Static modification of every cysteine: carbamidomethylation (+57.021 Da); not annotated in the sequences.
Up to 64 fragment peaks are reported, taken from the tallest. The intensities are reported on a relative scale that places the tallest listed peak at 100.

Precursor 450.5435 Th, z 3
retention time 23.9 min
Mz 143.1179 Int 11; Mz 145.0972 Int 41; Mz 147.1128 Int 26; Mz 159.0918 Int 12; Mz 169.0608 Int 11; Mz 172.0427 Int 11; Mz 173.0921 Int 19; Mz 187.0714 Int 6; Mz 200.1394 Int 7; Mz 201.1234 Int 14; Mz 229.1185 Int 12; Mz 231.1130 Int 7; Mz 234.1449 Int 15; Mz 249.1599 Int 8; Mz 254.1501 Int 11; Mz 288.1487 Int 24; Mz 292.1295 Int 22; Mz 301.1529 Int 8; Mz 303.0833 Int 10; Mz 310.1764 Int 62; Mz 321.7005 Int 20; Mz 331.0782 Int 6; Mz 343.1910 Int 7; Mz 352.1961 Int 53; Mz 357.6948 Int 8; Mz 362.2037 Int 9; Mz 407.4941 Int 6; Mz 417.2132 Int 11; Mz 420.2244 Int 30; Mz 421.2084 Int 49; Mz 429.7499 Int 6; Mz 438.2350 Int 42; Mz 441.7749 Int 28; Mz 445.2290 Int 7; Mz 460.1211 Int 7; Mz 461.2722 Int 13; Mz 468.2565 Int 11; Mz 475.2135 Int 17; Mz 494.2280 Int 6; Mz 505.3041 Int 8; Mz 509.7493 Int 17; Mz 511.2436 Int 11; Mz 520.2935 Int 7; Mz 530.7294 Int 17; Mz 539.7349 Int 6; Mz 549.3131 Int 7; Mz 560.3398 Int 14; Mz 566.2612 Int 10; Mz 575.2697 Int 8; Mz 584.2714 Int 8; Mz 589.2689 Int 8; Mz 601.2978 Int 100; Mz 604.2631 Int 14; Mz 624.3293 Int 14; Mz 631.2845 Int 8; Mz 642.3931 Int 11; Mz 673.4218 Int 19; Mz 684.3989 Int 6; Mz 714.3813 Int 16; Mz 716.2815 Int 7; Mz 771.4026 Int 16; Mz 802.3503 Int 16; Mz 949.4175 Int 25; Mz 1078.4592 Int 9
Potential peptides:
- TAVEFGNHMESK [high]
Precursor error: +0.4 ppm
Explained intensity: 21%
Bond coverage: 8 of 11
Residues the ladder does not order: T1-A2, G6-N7, M9-E10
Fragment annotation:
147.1128,y1
234.1449,y2
494.2280,y4
631.2845,y5
802.3503,y7
949.4175,y8
475.2135,y8 2+
1078.4592,y9
539.7349,y9 2+
589.2689,y10 2+
173.0921,b2
530.7294,y9-H2O 2+
254.1501,b3-H2O
145.0972,a2
Probable second peptide in the scan: EGLYQYK (2+), giving b2 187.0714, y2 310.1764, y3 438.2350, y4 601.2978, y5 714.3813, y6 771.4026

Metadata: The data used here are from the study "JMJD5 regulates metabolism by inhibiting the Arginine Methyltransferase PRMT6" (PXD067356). Species listed for the study: Homo sapiens and Mus musculus. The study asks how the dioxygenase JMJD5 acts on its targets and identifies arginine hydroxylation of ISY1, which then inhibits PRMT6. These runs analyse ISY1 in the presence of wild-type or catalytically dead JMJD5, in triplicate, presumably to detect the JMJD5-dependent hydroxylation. Experimental condition: genotype: JMJD5 catalytically dead mutant. Proteolytic enzyme: trypsin. Peptides were fragmented with HCD and the spectra were recorded on Orbitrap Fusion Lumos.